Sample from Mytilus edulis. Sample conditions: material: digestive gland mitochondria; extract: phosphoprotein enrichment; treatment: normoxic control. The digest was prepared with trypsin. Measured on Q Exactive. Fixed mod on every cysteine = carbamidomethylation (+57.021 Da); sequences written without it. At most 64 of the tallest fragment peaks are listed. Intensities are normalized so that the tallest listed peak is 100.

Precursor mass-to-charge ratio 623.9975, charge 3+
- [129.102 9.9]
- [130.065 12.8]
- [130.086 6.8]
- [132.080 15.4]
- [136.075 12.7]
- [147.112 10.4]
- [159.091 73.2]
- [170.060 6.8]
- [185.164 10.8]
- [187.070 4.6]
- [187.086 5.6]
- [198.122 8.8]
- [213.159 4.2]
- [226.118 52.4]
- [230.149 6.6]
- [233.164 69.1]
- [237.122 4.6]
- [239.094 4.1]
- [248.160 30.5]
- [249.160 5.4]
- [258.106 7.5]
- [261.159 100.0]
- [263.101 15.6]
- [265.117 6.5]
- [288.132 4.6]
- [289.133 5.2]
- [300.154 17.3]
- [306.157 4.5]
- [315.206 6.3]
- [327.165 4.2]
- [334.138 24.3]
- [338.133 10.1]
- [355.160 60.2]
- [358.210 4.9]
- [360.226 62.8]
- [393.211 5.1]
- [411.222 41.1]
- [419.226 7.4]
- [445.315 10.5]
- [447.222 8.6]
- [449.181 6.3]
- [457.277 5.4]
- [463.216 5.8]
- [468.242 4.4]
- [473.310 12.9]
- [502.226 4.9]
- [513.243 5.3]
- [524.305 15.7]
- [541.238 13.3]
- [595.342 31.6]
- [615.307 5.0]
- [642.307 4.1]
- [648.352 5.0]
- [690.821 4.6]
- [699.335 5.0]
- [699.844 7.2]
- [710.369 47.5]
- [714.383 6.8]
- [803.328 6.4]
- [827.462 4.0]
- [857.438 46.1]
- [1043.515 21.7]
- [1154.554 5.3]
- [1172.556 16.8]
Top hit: KCDNVQAIEEIPLVNK
Confidence: low
Measured neutral mass: 1868.971 Da
Peak labels: 129.10 [y1-18] | 130.09 [y1-17] | 147.11 [y1] | 261.16 [y2] | 289.13 [b2] | 360.23 [y3] | 473.31 [y4] | 642.31 [b11-17^2+] | 690.82 [b12-17^2+] | 699.34 [b12^2+]